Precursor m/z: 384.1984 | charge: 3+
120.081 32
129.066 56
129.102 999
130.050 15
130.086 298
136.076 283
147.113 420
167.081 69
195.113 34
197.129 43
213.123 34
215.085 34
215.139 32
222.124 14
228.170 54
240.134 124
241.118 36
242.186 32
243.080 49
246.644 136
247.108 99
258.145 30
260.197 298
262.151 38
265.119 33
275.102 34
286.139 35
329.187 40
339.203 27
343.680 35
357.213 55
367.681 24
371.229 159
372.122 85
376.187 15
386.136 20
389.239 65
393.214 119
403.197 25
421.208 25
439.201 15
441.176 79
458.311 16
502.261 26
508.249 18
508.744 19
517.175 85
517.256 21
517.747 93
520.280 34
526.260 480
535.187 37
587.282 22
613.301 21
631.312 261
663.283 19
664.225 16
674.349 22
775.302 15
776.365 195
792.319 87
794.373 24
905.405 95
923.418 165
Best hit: VKEYQ(-17.03)MELK (75%); else none of these (25%)
Precursor neutral mass: 1149.573 Da
Peak identities: 147.113 -> y1, 260.197 -> y2, 389.239 -> y3, 794.373 -> y6, 923.418 -> y7, 526.260 -> y8++, 228.170 -> b2, 357.213 -> b3, 520.280 -> b4, 631.312 -> b5, 129.102 -> y1-H2O, 130.086 -> y1-NH3, 242.186 -> y2-H2O, 371.229 -> y3-H2O, 776.365 -> y6-H2O, 905.405 -> y7-H2O, 517.256 -> y8-H2O++, 517.747 -> y8-NH3++, 339.203 -> b3-H2O, 502.261 -> b4-H2O, 613.301 -> b5-H2O, 215.085 -> int Q(-17.03)M-CO, 240.134 -> int KE-H2O, 243.080 -> int Q(-17.03)M, 247.108 -> int YQ(-17.03)-CO, 258.145 -> int KE, 275.102 -> int YQ(-17.03), 372.122 -> int Q(-17.03)ME, 403.197 -> int KEY-H2O, 421.208 -> int KEY, 535.187 -> int EYQ(-17.03)M, 136.076 -> immonium Y

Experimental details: The sample was taken from Homo sapiens. Crosslinking mass spectrometry of purified recombinant human MRE11-RAD50-NBS1 (MRN) complex bound to DNA in the presence of ATM, to support cryo-EM structural models of DNA end sensing. One crosslinked gel sample was injected twice with two stepped collision energy settings. Conditions of this sample: material: purified recombinant MRN complex with ATM and DNA; strain: Expi293F (expression host); treatment: BS3 crosslinking with 80 bp dsDNA, ATP and ATM; extract: in-gel trypsin digest. The peptides result from digestion with trypsin. Spectra were acquired on Orbitrap Exploris 480. Charge deconvolution was applied to those fragments whose charge was readable.